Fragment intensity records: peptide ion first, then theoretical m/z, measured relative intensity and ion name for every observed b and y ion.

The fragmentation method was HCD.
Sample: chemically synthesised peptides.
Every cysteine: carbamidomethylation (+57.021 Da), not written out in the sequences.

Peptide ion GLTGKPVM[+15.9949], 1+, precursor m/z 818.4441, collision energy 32
166.05 9 y(1)
171.11 13 b(2)
265.12 12 y(2)
272.16 20 b(3)
329.18 20 b(4)
362.17 100 y(3)
457.28 35 b(5)
490.27 10 y(4)
547.29 10 y(5)
554.33 10 b(6)
648.34 10 y(6)
653.40 23 b(7)

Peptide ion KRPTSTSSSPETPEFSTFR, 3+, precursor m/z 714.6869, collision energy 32
175.12 6 y(1)
285.20 3 b(2)
322.19 2 y(2)
379.71 2 b(7)(2+)
423.24 5 y(3)
442.22 35 y(7)(2+)
466.74 8 b(9)(2+)
492.74 9 y(8)(2+)
510.27 10 y(4)
515.27 2 b(10)(2+)
570.34 1 b(5)
579.79 11 b(11)(2+)
605.79 16 y(10)(2+)
630.31 9 b(12)(2+)
649.31 1 y(11)(2+)
657.34 25 y(5)
671.38 2 b(6)
758.42 3 b(7)
786.38 14 y(6)
845.45 6 b(8)
883.43 100 y(7)
932.48 28 b(9)
984.48 24 y(8)
1113.52 11 y(9)
1158.57 9 b(11)
1210.57 23 y(10)
1259.62 5 b(12)

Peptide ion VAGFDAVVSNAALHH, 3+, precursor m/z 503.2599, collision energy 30
156.08 27 y(1)
171.11 71 b(2)
228.13 10 b(3)
293.14 38 y(2)
331.67 4 y(6)(2+)
375.19 12 y(7)(2+)
406.22 21 y(3)
424.72 12 y(8)(2+)
474.26 6 y(9)(2+)
477.26 29 y(4)
490.23 33 b(5)
509.78 8 y(10)(2+)
548.29 31 y(5)
561.27 44 b(6)
567.29 8 y(11)(2+)
660.34 25 b(7)
662.34 33 y(6)
669.33 17 y(13)(2+)
704.85 15 y(14)(2+)
749.37 100 y(7)
848.44 94 y(8)
947.51 25 y(9)
1018.54 8 y(10)
1133.57 6 y(11)

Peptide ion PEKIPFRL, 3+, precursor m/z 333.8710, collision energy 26
227.10 14 b(2)
234.64 3 b(4)(2+)
266.67 39 y(4)(2+)
283.17 1 b(5)(2+)
288.20 5 y(2)
355.20 18 b(3)
387.26 1 y(6)(2+)
435.27 42 y(3)
451.78 2 y(7)(2+)
468.28 11 b(4)
532.32 100 y(4)
645.41 8 y(5)

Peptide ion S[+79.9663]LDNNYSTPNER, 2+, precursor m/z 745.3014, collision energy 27
175.12 7 y(1)
281.09 2 b(2)
304.16 4 y(2)
396.12 4 b(3)
418.20 3 y(3)
515.26 98 y(4)
547.75 3 y(9)(2+)
616.30 42 y(5)
624.20 6 b(5)
703.34 100 y(6)
787.27 8 b(6)
866.40 50 y(7)
980.44 25 y(8)
1094.49 31 y(9)
1209.51 13 y(10)

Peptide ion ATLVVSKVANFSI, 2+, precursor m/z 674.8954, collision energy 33
132.10 30 y(1)
173.09 42 b(2)
219.13 97 y(2)
286.18 73 b(3)
366.20 12 y(3)
385.24 100 b(4)
480.25 3 y(4)
484.31 21 b(5)
551.28 6 y(5)
565.83 3 b(11)(2+)
571.34 6 b(6)
650.35 6 y(6)
778.45 18 y(7)
798.51 15 b(8)
865.48 61 y(8)
869.55 18 b(9)
964.55 76 y(9)
983.59 27 b(10)
1063.61 30 y(10)
1130.66 6 b(11)
1176.70 6 y(11)

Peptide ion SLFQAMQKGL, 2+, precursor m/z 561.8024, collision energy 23
189.12 21 y(2)
201.12 72 b(2)
317.22 32 y(3)
348.19 42 b(3)
445.28 23 y(4)
461.74 100 y(8)(2+)
476.25 19 b(4)
496.26 30 b(9)(2+)
547.29 46 b(5)
576.32 46 y(5)
647.35 91 y(6)
678.33 19 b(6)
775.41 53 y(7)
806.39 23 b(7)
922.48 89 y(8)
934.48 13 b(8)
991.50 35 b(9)

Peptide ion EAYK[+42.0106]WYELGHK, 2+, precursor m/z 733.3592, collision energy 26
147.11 6 y(1)
201.09 11 b(2)
284.17 7 y(2)
341.19 16 y(3)
364.15 4 b(3)
454.28 16 y(4)
534.26 12 b(4)
551.79 21 y(8)(2+)
583.32 18 y(5)
633.32 55 y(9)(2+)
668.84 10 y(10)(2+)
720.34 6 b(5)
746.38 57 y(6)
883.40 2 b(6)
932.46 100 y(7)
1012.44 3 b(7)
1102.57 27 y(8)
1265.63 11 y(9)
1319.61 3 b(10)

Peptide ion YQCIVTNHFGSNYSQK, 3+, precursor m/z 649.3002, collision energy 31
147.11 26 y(1)
275.17 13 y(2)
292.13 100 b(2)
362.20 28 y(3)
452.16 28 b(3)
525.27 10 y(4)
534.25 28 y(9)(2+)
565.24 3 b(4)
591.27 15 y(10)(2+)
639.31 8 y(5)
641.79 36 y(11)(2+)
691.33 69 y(12)(2+)
726.34 13 y(6)
747.87 21 y(13)(2+)
783.36 67 y(7)
827.89 72 y(14)(2+)
836.36 5 b(14)(2+)
930.43 51 y(8)
1016.46 5 b(8)
1067.49 23 y(9)
1163.53 8 b(9)
1181.53 13 y(10)
1282.58 23 y(11)

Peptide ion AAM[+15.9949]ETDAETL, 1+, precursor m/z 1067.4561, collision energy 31
143.08 19 b(2)
233.15 20 y(2)
290.12 100 b(3)
419.16 75 b(4)
520.21 47 b(5)
635.23 71 b(6)
706.27 96 b(7)
835.31 40 b(8)

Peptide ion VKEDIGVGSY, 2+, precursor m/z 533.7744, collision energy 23
182.08 100 y(1)
228.17 13 b(2)
269.11 31 y(2)
326.13 49 y(3)
357.21 7 b(3)
371.21 2 b(7)(2+)
399.72 3 b(8)(2+)
425.20 7 y(4)
443.24 10 b(9)(2+)
472.24 10 b(4)
482.22 37 y(5)
585.32 39 b(5)
595.31 6 y(6)
642.35 11 b(6)
710.34 2 y(7)
741.41 76 b(7)
798.44 27 b(8)
839.38 14 y(8)
885.47 57 b(9)
967.47 11 y(9)

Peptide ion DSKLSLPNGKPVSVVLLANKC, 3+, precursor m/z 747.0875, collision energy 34
179.05 100 y(1)
203.07 4 b(2)
307.14 48 y(2)
331.16 21 b(3)
409.23 2 y(7)(2+)
421.19 32 y(3)
444.25 38 b(4)
492.22 35 y(4)
531.28 25 b(5)
569.32 5 b(11)(2+)
600.34 4 y(11)(2+)
605.31 28 y(5)
644.36 38 b(6)
662.37 5 b(13)(2+)
711.90 6 b(14)(2+)
718.39 27 y(6)
741.41 6 b(7)
761.44 8 b(15)(2+)
798.45 18 y(15)(2+)
817.46 15 y(7)
817.98 3 b(16)(2+)
854.99 2 y(16)(2+)
855.46 5 b(8)
898.51 6 y(17)(2+)
916.53 5 y(8)
955.05 4 y(18)(2+)
1003.56 12 y(9)
1040.57 6 b(10)
1102.63 3 y(10)
1199.68 23 y(11)

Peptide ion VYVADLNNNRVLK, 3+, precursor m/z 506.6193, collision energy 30
147.11 24 y(1)
260.20 9 y(2)
263.14 34 b(2)
359.27 1 y(3)
362.21 3 b(3)
429.25 3 y(7)(2+)
485.79 20 y(8)(2+)
543.31 17 y(9)(2+)
578.83 50 y(10)(2+)
628.36 100 y(11)(2+)
709.89 38 y(12)(2+)
743.45 5 y(6)
857.50 9 y(7)
970.58 4 y(8)
1085.61 5 y(9)
1156.64 5 y(10)